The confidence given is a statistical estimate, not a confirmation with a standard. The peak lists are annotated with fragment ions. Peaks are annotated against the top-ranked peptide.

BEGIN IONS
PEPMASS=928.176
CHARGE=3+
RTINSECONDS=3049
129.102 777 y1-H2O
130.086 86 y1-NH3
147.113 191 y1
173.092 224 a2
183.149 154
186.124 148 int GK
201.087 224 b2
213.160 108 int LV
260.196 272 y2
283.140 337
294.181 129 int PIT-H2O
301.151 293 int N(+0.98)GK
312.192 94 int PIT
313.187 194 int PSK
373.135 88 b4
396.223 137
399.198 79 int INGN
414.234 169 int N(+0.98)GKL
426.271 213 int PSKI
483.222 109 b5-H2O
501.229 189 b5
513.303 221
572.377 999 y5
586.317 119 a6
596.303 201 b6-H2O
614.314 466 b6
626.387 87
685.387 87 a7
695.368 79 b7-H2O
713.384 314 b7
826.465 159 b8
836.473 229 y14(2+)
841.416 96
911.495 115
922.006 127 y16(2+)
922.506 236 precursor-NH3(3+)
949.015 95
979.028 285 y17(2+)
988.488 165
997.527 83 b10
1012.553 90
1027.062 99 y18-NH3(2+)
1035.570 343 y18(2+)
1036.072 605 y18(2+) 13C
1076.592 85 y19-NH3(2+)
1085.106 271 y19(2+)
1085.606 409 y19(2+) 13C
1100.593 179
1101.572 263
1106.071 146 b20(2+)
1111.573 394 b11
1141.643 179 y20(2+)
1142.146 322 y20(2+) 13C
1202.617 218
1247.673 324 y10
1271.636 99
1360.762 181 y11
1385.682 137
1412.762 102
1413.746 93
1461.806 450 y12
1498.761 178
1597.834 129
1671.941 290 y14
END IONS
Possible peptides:
1. AEN(+0.98)GKLVINGNPITIFQERDPSKIK | 99%
Chemical formula: C123H204N34O39
Calculated monoisotopic mass: 2781.5025 Da
Bonds covered: 15 of 24
Source protein: Glyceraldehyde-3-phosphate dehydrogenase (GAPDH, P04406)
Species: Homo sapiens
Neutral mass: 2781.506 Da
Order taken from the database: A1-E2, N3-G4, P12-I13, F16-D20, P21-K23

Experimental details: Sample source (organism): Homo sapiens. Recorded for this sample: clinical group: histologically normal; time: adult; material: natural killer cells; extract: basic reversed-phase peptide fractionation; method: basic reversed-phase fractionation, LTQ Orbitrap Elite; fraction: 19. Protease: trypsin. Precursors were fragmented using HCD.